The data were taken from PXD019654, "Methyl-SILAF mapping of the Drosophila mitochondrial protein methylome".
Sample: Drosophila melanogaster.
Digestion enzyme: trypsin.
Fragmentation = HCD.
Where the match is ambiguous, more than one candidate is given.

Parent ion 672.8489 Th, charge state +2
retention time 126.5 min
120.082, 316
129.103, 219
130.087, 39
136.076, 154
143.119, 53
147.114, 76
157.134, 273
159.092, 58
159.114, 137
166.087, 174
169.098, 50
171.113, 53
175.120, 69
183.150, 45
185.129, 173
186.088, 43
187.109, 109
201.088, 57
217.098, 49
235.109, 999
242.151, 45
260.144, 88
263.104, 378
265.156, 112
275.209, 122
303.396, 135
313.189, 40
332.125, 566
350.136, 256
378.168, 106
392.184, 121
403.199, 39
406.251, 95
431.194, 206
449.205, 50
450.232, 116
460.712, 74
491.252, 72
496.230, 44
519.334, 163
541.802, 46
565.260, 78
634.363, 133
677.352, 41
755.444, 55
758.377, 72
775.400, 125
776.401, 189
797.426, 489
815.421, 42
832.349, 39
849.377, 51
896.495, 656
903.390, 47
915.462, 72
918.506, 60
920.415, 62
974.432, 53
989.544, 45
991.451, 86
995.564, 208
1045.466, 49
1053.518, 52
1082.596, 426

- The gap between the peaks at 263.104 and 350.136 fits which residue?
  Here the gap is 87.032, a match for serine (S) with its residue mass of 87.032.

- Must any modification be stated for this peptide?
  Modifications to report: none.

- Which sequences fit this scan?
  {"DFSVVYDLMKK": "very strong"}

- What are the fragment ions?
  y1: 147.114
y2: 275.209
y3: 406.251
y4: 519.334
y5: 634.363
y6: 797.426
y7: 896.495
y8: 995.564
y9: 1082.596
y9++: 541.802
b2: 263.104
b3: 350.136
b4: 449.205
y1-H2O: 129.103
y1-NH3: 130.087
b3-H2O: 332.125
b4-H2O: 431.194
a2: 235.109
int. SV-CO: 159.114
int. SV-H2O: 169.098
int. SV: 187.109
int. MK: 260.144
int. VYD: 378.168
int. YDL: 392.184
int. VYDL: 491.252
F immonium: 120.082
Y immonium: 136.076

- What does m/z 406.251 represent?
  You are looking at y3 at m/z 406.251, which corresponds to the last 3 residues (MKK), charge 1+.